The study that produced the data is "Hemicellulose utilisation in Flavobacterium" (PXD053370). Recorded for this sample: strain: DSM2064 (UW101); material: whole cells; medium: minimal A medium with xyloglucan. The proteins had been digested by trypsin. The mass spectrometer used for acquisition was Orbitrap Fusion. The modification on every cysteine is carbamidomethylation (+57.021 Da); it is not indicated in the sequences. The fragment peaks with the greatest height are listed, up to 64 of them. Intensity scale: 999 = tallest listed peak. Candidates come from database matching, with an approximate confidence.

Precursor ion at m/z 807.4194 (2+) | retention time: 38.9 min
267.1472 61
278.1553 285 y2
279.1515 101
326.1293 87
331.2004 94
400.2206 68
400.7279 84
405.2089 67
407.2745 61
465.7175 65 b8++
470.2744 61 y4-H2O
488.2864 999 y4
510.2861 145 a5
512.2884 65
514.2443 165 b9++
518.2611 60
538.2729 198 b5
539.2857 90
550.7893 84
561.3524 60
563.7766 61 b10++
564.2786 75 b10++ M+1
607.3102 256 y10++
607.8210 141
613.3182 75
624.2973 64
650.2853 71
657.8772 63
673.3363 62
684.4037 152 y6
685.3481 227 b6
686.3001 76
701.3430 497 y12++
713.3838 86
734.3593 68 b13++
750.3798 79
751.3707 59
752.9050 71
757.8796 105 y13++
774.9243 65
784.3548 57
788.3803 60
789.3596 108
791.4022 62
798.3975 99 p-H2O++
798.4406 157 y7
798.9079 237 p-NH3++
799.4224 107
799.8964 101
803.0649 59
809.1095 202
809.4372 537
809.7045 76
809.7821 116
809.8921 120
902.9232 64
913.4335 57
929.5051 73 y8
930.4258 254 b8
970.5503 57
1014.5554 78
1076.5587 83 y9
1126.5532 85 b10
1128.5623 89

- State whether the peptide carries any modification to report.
  No modification to report.

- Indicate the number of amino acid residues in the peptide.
  It contains 14 residues.

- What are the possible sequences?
  * VIGMHFMNPVPIMK (99%)